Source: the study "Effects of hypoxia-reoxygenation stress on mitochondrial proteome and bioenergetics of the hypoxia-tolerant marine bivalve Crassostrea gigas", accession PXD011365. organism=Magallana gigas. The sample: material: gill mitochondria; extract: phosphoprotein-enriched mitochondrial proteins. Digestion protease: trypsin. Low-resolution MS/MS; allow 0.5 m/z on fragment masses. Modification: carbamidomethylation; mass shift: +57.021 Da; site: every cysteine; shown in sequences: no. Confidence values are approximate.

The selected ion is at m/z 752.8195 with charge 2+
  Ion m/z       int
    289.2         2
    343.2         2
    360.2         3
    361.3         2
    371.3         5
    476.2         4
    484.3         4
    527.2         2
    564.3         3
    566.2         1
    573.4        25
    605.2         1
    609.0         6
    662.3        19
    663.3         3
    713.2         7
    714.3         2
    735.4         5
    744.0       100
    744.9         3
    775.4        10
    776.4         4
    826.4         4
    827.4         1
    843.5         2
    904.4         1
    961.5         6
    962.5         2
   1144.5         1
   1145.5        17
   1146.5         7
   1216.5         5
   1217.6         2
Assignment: QCAPSGEIGEDEGR, 0.99
Modifications: only the fixed ones
Molecular formula: C58H93N19O26S
Precursor mass error: -1.0 ppm
Intensity explained: 89%
Bonds covered: 8 of 13
Neutral mass: 1503.624 Da
Order not shown by the fragments: Q1-C2, P4-S5, G6-E7, E12-R14
Fragment matches:
476.2 → y4
605.2 → y5 +E
662.3 → y6 +G
775.4 → y7 +I
961.5 → y9 +GE
1145.5 → y11 +PS
1216.5 → y12 +A
609.0 → y12++
360.2 → b3 +QCA
843.5 → b8
1144.5 → b11 +GED
564.3 → y11-H2O++
713.2 → b7-NH3
826.4 → b8-NH3
573.4 → y11++ or a6
744.0 → prec-H2O++
663.3 → y6 isotope
714.3 → b7-NH3 isotope
776.4 → y7 isotope
827.4 → b8-NH3 isotope
962.5 → y9 isotope
1146.5 → y11 isotope
1217.6 → y12 isotope